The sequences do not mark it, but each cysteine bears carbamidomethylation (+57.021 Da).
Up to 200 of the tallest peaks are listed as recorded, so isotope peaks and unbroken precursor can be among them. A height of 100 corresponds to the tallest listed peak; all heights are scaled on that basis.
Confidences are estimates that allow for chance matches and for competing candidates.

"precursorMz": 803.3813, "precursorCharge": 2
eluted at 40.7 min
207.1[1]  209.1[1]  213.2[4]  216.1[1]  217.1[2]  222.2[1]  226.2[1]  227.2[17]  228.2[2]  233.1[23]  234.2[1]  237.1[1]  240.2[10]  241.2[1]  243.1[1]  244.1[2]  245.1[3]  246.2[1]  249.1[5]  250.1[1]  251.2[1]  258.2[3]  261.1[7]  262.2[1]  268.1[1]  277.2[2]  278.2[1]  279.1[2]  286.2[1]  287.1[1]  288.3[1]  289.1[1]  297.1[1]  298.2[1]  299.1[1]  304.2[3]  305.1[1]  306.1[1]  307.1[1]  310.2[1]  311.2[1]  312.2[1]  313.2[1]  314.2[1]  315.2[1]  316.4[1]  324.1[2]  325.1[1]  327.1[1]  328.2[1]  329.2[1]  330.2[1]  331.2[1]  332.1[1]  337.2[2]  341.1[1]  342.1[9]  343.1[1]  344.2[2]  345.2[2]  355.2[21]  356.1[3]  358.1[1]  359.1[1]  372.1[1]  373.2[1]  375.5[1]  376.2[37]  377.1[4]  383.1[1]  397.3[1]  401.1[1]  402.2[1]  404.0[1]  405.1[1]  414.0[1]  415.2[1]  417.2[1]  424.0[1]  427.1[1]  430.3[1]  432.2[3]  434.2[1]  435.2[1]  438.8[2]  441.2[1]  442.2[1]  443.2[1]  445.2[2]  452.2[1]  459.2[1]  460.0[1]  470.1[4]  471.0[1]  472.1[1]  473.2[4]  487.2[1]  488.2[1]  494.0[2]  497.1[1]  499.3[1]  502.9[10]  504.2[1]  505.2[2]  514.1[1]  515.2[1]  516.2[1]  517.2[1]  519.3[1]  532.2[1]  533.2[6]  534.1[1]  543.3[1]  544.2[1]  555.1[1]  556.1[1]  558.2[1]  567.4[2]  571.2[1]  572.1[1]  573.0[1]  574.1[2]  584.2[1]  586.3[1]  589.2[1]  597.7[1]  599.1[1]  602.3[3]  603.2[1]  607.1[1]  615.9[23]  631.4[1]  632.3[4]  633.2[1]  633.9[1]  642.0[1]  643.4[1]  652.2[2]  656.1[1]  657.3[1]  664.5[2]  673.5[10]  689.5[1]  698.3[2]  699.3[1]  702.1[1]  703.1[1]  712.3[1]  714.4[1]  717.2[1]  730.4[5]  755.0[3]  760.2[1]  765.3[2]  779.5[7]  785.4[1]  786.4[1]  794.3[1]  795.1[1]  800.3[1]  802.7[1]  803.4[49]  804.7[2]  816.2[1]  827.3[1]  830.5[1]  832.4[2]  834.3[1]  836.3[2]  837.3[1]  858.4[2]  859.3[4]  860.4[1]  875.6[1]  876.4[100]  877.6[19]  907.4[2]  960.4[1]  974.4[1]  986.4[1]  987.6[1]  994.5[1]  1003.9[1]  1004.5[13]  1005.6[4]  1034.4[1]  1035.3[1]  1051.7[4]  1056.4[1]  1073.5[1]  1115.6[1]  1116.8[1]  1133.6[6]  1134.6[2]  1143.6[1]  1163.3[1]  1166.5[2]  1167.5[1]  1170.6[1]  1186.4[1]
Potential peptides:
#1 IYYDGSAALFSNER - 90%
Molecular formula: C72H104N18O24
Error: +0.6 ppm
Explained intensity: 3%
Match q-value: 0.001
Taxon: Bacillus subtilis
Measured neutral mass: 1604.748 Da
Ions assigned: {"249.1": "a2", "277.2": "b2", "304.2": "y2", "652.2": "y5", "1051.7": "y10", "1166.5": "y11", "1167.5": "y11 iso1"}

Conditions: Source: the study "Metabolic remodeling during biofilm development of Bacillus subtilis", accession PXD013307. Species of origin: Bacillus subtilis subsp. subtilis NCIB 3610 = ATCC 6051 = DSM 10. The sample: strain: NCIB 3610; material: pellicle biofilm cells; time: 32 h. The peptides come from proteins digested with trypsin. Fragmented by HCD. Fragment tolerance: 0.5 m/z.